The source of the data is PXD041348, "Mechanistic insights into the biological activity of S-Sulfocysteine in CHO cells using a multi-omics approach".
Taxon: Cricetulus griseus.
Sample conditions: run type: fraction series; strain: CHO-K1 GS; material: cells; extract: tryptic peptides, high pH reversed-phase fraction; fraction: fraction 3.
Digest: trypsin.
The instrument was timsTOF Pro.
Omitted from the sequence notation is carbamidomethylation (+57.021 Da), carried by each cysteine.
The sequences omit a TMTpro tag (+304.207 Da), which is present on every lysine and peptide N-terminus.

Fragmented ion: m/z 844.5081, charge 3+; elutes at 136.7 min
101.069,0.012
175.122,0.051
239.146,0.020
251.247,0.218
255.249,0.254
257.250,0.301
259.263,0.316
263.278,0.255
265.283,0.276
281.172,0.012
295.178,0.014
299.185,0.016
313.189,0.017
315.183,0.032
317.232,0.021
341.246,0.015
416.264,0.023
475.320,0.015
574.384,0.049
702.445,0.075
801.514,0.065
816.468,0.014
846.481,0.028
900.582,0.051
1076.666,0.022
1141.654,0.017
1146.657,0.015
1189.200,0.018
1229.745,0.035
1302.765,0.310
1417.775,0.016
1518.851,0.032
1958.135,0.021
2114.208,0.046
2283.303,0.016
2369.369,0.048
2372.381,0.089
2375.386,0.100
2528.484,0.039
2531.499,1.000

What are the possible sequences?
1. LGVQVVITDPEKLDQIR (99%)

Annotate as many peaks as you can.
175.12,y1
416.26,y3
1076.67,y6
1302.77,y8
1417.78,y9
1518.85,y10
816.47,y11++
1958.14,y14
2114.21,y16
475.32,b2
574.38,b3
702.45,b4
801.51,b5
900.58,b6
1229.75,b9
2531.50,precursor

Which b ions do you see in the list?
b2, b3, b4, b5, b6 and b9.

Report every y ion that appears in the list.
y1, y3, y6, y8, y9, y10, y11, y14 and y16.